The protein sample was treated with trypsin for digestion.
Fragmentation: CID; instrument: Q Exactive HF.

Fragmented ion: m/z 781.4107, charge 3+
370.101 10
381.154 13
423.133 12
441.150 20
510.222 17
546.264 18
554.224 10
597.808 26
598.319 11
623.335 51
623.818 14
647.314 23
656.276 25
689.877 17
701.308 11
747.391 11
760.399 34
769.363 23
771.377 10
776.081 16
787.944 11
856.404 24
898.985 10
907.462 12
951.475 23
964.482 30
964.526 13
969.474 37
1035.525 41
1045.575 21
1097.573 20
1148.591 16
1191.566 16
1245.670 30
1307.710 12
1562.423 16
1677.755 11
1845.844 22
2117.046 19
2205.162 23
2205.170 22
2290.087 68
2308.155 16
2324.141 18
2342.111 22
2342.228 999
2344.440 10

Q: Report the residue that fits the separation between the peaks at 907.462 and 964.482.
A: It works out to 57.020, which fits glycine (G) (residue mass 57.021).

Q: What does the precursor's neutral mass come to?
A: 2341.210 Da, i.e. (m/z − 1.00728) × 3.

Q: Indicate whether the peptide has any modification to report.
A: None to report.

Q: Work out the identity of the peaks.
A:
  546.26 y5
  647.31 y6
  760.40 y7
  907.46 y8
  964.48 y9
  1035.53 y10
  1148.59 y11
  1245.67 y12
  623.34 y12^2+
  1045.58 y19^2+
  2205.16 y20
  381.15 b3
  656.28 b5
  769.36 b6
  856.40 b7
  969.47 b8
  1097.57 b9
  597.81 b10^2+
  1307.71 b11
  689.88 b12^2+
  898.99 b16^2+
  951.48 b8-18
  2342.23 prec

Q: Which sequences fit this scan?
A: HDQQFLSLKPIAGFITGDQAR
Probability: 99%
Other contenders: -

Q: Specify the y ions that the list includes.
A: y5, y6, y7, y8, y9, y10, y11, y12, y19 and y20.

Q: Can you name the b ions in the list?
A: b3, b5, b6, b7, b8, b9, b10, b11, b12 and b16.

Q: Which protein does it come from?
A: Intersectin-1 (Itsn1, Q9Z0R4), residues 25 to 45.

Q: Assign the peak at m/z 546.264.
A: m/z 546.264 corresponds to y5, i.e. the last 5 residues (GDQAR), charge 1+.